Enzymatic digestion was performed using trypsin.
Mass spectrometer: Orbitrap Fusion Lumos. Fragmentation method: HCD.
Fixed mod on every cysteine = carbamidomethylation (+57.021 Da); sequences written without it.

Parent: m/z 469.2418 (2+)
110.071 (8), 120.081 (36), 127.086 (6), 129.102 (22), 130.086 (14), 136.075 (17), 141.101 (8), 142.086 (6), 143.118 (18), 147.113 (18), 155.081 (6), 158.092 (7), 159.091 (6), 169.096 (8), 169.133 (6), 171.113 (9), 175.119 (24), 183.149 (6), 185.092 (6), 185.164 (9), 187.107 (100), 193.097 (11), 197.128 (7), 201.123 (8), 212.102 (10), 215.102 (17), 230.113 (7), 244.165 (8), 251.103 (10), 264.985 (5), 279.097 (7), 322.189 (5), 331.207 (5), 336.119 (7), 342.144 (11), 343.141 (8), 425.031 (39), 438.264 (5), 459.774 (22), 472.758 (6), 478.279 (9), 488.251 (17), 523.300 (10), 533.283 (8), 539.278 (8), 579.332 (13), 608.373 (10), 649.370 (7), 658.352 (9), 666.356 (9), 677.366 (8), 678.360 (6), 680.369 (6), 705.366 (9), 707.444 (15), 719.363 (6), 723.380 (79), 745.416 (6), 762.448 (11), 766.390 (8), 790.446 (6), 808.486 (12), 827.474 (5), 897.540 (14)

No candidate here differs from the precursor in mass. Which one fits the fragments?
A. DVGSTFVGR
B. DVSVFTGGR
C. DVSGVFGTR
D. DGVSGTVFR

The answer is A.

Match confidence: 99%
Assignments:
Imm-F 120.081
y1-NH3 158.092
y1 175.119
a2 187.107
b2 215.102
y3 331.207
y4 478.279
y5 579.332
y6 666.356
y7-H2O 705.366
y7 723.380